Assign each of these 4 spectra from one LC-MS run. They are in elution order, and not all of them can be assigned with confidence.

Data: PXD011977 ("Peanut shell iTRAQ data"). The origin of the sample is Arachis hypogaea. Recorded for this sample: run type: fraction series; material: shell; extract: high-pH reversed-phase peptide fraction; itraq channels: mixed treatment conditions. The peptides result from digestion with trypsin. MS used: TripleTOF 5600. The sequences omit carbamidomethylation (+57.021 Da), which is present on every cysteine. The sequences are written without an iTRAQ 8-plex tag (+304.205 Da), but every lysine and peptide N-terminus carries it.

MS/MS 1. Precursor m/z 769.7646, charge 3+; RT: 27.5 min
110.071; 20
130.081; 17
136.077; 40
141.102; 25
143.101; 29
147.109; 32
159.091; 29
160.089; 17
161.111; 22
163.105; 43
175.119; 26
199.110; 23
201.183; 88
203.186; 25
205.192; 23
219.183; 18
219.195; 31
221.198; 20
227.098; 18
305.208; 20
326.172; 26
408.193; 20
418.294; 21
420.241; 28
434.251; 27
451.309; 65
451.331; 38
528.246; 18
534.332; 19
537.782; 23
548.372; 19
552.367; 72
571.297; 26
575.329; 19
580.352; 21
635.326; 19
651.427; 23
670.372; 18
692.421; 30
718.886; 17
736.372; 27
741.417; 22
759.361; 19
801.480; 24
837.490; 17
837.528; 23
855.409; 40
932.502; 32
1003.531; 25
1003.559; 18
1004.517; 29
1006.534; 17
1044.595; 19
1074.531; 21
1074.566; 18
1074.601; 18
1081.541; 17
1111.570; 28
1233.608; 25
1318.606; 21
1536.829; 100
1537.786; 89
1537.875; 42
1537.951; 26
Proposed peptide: EHVEGFAPEVAWVTK 0.99
Intensity explained: 15%
Ion assignments:
* 110.071 = immonium H
* 159.091 = immonium W
* 434.251 = b1
* 537.782 = b7++
* 552.367 = y2
* 651.427 = y3
* 670.372 = b3
* 837.528 = y4
* 1003.531 = b6
* 1074.566 = b7

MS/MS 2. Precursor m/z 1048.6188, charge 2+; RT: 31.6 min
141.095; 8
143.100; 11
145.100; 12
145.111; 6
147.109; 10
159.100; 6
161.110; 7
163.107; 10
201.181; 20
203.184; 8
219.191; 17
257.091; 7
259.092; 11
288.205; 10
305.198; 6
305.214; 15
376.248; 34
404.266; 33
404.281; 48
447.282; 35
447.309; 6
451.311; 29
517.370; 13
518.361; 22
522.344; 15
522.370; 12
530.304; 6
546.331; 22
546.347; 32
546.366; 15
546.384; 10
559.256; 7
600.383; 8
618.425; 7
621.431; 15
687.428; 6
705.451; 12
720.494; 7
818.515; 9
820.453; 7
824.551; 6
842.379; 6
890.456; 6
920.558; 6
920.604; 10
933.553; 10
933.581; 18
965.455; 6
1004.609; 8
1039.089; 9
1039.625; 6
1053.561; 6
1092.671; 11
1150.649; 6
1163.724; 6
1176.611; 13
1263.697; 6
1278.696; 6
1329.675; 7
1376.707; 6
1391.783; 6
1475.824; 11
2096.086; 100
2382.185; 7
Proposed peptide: VITSLDAGDSIVVAK 0.99
Intensity explained: 27%
Ion assignments:
* 305.214 = intact tag
* 404.281 = b1
* 451.311 = y1
* 517.370 = b2
* 618.425 = b3
* 621.431 = y3
* 687.428 = b4-H2O
* 705.451 = b4
* 720.494 = y4
* 818.515 = b5
* 920.604 = y6
* 933.553 = b6
* 1004.609 = b7
* 1039.625 = prec-H2O++
* 1092.671 = y8
* 1263.697 = b10
* 1278.696 = y10
* 1391.783 = y11
* 1475.824 = b12

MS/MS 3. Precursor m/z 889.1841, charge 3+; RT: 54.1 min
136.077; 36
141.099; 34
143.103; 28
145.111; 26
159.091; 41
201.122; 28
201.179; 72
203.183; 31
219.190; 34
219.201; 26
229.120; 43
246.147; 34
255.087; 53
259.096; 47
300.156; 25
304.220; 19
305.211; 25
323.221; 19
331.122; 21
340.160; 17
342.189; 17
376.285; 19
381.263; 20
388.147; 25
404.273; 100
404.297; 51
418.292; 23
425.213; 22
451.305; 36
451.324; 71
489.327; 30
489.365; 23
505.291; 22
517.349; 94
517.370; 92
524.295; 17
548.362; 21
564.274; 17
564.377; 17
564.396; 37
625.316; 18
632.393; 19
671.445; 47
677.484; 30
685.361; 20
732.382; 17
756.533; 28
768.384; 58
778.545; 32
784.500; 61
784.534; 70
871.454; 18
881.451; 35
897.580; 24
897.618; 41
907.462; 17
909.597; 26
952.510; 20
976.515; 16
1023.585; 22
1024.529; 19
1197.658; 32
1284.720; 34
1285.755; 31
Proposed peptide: VLPGLIGGSADLASSNMTLLK 0.45 or VLPGLLGGSADLASSNMTLLK 0.45
Ion assignments (best match):
* 300.156 = ADL internal
* 376.285 = a1
* 381.263 = y4-NH3++
* 451.324 = y1
* 489.365 = a2
* 517.370 = b2
* 564.396 = y2
* 671.445 = b4
* 677.484 = y3
* 756.533 = a5
* 778.545 = y4
* 784.534 = b5
* 897.618 = b6
* 909.597 = y5
* 1197.658 = y8

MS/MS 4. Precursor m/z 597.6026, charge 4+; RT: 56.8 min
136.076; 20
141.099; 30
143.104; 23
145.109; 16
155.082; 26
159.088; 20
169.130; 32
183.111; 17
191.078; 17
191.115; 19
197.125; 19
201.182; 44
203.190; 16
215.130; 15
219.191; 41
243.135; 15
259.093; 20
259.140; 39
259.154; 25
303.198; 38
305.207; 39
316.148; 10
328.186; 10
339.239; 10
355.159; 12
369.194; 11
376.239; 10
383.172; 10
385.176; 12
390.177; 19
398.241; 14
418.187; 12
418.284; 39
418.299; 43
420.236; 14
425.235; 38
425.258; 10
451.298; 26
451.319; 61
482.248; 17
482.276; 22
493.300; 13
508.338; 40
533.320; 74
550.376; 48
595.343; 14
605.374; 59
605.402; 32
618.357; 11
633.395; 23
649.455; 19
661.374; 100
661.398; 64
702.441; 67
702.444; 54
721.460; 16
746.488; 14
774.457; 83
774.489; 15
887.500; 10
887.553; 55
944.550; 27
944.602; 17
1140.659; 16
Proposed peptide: IDQIIGPVLDVAFPPGK 0.99
Intensity explained: 37%
Ion assignments:
* 303.198 = y3++
* 328.186 = VLD internal
* 418.299 = b1
* 425.235 = PVLD internal
* 425.258 = y5++
* 451.319 = y1
* 508.338 = y2
* 533.320 = b2
* 595.343 = PVLDVA internal
* 605.402 = y3
* 633.395 = a3
* 661.374 = b3
* 702.444 = y4
* 774.457 = b4
* 887.553 = b5